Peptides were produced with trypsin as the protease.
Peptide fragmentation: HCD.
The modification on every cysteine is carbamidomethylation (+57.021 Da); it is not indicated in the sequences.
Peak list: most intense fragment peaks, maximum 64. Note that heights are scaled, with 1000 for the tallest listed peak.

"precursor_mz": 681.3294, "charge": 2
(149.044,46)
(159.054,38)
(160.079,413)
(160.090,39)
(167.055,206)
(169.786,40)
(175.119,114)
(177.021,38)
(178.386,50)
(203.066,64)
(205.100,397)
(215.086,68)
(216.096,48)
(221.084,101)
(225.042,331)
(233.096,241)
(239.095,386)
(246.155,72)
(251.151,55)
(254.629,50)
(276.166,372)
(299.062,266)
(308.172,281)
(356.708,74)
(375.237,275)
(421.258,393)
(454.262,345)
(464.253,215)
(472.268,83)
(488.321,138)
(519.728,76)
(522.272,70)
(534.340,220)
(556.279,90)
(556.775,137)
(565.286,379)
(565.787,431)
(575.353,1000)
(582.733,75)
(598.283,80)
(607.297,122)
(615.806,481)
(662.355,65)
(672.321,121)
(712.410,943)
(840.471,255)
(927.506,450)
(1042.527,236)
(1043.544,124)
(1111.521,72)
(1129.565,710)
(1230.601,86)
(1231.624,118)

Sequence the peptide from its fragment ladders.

The precursor at m/z 681.3294, charge 2+, has a neutral mass of 1360.644 Da.

The y ladder begins at 19.018 (water plus a proton) and is read from the C-terminus:
y1 175.119: +156.101 = R
y2 276.166: +101.047 = T
y3 375.237: +99.071 = V
y4 488.321: +113.084 = L/I
y5 575.353: +87.032 = S
y6 712.410: +137.057 = H
y7 840.471: +128.061 = Q
y8 927.506: +87.035 = S
y9 1042.527: +115.021 = D
y10 1129.565: +87.038 = S
y11 1230.601: +101.036 = T
Remainder from the last y ion to MH+: 131.05 = M

The peptide assignment is MTSDSQHSLVTR, for which the calculated mass is 1360.641 Da. Note that the steps do not separate L from I.

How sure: 99%
Ion assignments:
ion	m/z
y1	175.119
int SD	203.066
a2	205.100
b2-H2O	215.086
int SQ	216.096
b2	233.096
y2	276.166
y6 2+	356.708
y3	375.237
y8 2+	464.253
y4	488.321
y10-H2O 2+	556.279
y10-NH3 2+	556.775
y10 2+	565.286
y10 2+ iso1	565.787
y5	575.353
y11-NH3 2+	607.297
y11 2+	615.806
precursor-H2O 2+	672.321
y6	712.410
y7	840.471
y8	927.506
y9	1042.527
y10	1129.565
y11	1230.601